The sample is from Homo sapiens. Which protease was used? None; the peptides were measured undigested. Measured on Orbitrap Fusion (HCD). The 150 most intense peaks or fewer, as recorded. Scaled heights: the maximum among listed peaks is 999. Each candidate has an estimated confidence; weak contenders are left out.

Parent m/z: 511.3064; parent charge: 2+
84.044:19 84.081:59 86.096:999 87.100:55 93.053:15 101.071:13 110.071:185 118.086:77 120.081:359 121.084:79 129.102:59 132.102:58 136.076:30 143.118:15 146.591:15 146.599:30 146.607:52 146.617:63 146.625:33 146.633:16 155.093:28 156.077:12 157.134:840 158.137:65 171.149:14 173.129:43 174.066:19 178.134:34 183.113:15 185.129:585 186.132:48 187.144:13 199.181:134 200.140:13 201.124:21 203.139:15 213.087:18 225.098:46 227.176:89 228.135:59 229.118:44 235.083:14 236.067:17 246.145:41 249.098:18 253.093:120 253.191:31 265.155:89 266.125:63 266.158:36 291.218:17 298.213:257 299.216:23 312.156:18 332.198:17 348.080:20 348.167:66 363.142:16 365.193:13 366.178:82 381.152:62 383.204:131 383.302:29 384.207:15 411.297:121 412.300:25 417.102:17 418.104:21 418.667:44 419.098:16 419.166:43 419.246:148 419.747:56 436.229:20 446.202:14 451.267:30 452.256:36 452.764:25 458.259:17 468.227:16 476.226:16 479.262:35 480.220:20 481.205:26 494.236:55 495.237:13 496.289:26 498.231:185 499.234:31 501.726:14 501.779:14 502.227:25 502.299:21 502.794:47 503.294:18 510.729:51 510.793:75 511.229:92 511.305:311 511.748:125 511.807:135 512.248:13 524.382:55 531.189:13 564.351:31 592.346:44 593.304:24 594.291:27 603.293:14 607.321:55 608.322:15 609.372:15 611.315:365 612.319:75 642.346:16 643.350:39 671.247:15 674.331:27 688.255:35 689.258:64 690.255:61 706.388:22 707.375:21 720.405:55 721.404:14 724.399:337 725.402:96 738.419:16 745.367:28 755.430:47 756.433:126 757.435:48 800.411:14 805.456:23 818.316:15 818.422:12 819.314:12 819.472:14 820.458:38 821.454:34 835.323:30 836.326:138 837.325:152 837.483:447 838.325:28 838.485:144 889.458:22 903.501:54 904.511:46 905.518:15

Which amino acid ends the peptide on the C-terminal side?
V (valine).

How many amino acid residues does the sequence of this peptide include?
9 residues long.

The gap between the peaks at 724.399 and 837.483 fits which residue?
They sit 113.084 apart, and that matches leucine or isoleucine (L/I) (residue mass 113.084).

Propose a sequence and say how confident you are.
AILLIDHQV
Confidence: confident

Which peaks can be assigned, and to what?
L/I immonium 86.096; a2 157.134; b2 185.129; y7 837.483; y5 611.315; y6 724.399; prec^2 511.305; b3 298.213; y4 498.231; H immonium 110.071; y7^2 419.246; y7 13C 838.485; prec^2 13C 511.807; internal IL-CO 199.181; y3 383.204; b4 411.297; internal DH 253.093; y6 13C 725.402; internal IL 227.176; y3-NH3 366.178; y1 118.086; y5 13C 612.319; a2 13C 158.137; internal HQ 266.125; internal DHQ 381.152; y2-H2O 228.135; y7^2 13C 419.747; L/I immonium 13C 87.100; internal IDHQ 494.236; b5 524.382; b2 13C 186.132; prec-NH3^2 502.794; internal DH-CO 225.098; y2-NH3 229.118; y2 246.145; y7-NH3 820.458; internal LIDH 479.262; y7-NH3 13C 821.454; y4 13C 499.234; a4 383.302; y5-NH3 594.291; y4-NH3 481.205; b8^2 452.764; b4 13C 412.300; y5-H2O 593.304; b3 13C 299.216; y6-H2O 706.388; prec-H2O^2 502.299; y6-NH3 707.375; y4-H2O 480.220; Q-NH3 immonium 84.044; prec-NH3^2 13C 503.294; y3 13C 384.207; y7-H2O 819.472; internal IDHQ 13C 495.237; Q immonium 101.071; y3-H2O 365.193